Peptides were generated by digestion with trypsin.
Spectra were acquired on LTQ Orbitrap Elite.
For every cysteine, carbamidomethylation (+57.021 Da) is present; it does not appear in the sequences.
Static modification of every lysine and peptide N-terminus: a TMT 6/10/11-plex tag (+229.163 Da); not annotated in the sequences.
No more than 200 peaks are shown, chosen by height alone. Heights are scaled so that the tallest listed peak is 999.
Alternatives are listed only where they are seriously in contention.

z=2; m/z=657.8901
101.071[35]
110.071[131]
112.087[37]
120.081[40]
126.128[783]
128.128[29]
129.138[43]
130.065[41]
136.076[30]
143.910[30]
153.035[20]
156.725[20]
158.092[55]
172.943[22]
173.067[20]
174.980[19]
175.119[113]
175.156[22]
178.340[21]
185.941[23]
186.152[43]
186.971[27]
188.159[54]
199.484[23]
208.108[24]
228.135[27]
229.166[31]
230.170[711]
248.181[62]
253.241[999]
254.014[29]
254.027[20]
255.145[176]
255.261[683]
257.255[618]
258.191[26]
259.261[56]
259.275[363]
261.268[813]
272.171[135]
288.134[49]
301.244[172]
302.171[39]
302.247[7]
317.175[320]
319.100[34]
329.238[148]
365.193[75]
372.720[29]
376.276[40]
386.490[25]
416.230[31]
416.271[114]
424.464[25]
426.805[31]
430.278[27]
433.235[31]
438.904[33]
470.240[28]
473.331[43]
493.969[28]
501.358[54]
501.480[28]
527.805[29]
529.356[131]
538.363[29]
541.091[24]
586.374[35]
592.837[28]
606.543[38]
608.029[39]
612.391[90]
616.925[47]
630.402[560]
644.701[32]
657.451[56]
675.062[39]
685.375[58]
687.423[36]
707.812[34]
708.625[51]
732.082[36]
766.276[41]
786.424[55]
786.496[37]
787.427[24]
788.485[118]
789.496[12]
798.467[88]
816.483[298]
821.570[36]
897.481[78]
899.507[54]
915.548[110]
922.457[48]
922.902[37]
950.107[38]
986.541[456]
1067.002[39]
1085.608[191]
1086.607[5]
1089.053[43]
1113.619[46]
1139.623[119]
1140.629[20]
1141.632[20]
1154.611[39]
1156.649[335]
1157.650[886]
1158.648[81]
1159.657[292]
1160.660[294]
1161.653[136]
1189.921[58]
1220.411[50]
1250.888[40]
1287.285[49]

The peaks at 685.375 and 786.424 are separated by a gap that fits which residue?
Peak-to-peak difference 101.049; matches threonine (T), residue mass 101.048.

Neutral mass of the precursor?
By the relation M = (m/z − 1.00728) × 2, M is 1313.766 Da.

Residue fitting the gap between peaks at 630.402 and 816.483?
The spacing comes out at 186.081. That corresponds to tryptophan (W), residue mass 186.079.

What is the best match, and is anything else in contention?
VSLTWVQPR
ID confidence: 99%

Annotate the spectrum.
- y1 +R, 175.119
- y2 +P, 272.171
- y5 +WVQ, 685.375
- y6 +T, 786.424
- y7 +L, 899.507
- y8 +S, 986.541
- b1 +V, 329.238
- b2 +S, 416.271
- b3 +L, 529.356
- b4 +T, 630.402
- b5 +W, 816.483
- b6 +V, 915.548
- y1-NH3, 158.092
- y2-NH3, 255.145
- b4-H2O, 612.391
- b5-H2O, 798.467
- a1, 301.244
- a3, 501.358
- a5, 788.485
- internal SLT, 302.171
- Q immonium, 101.071
- R-NH3 immonium, 112.087
- tag ion, 230.170
- tag reporter, 126.128
- tag reporter, 128.128
- tag reporter, 129.138
- a1 13C, 302.247
- y6 13C, 787.427
- a5 13C, 789.496

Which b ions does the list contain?
b1, b2, b3, b4, b5 and b6.

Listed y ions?
y1, y2, y5, y6, y7 and y8.